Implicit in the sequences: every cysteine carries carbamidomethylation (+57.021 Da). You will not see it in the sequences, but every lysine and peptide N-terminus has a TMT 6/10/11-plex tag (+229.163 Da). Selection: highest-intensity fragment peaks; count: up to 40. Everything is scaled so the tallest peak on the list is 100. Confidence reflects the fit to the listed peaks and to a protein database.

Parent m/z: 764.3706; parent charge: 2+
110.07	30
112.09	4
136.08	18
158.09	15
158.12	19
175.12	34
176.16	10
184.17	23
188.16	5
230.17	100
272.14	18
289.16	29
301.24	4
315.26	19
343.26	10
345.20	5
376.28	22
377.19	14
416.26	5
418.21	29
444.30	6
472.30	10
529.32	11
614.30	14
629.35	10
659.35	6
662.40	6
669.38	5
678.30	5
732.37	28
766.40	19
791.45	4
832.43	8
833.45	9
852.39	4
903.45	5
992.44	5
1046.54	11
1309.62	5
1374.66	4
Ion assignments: 175.12 = y1 +R, 289.16 = y2 +N, 418.21 = y3 +E, 852.39 = y7, 343.26 = b1 +I, 472.30 = b2 +E, 529.32 = b3 +G, 158.09 = y1-NH3, 272.14 = y2-NH3, 992.44 = y9-CH4SO, 669.38 = b5-CH4SO, 1046.54 = b8-CH4SO, 315.26 = a1, 444.30 = a2, 732.37 = prec-CH4SO++, 112.09 = immonium R-NH3, 136.08 = immonium Y, 230.17 = whole tag
Best match: IEGM[Oxidation]GYVDENR - 99%
Modifications: oxidation on M4
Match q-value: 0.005
Measured neutral mass: 1526.727 Da
Order taken from the database: G5-D8

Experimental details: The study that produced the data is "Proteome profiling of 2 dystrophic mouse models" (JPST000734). The sample derives from Mus musculus. Experimental condition: strain: C57BL/6 background; material: tibialis anterior muscle; health: mixed: healthy and Duchenne muscular dystrophy models; multiplexed genotypes: wild type, mdx, mdx52 (3 mice each); fraction: IEF fraction 22. The protease here was trypsin. MS/MS on Q Exactive, fragmentation by HCD.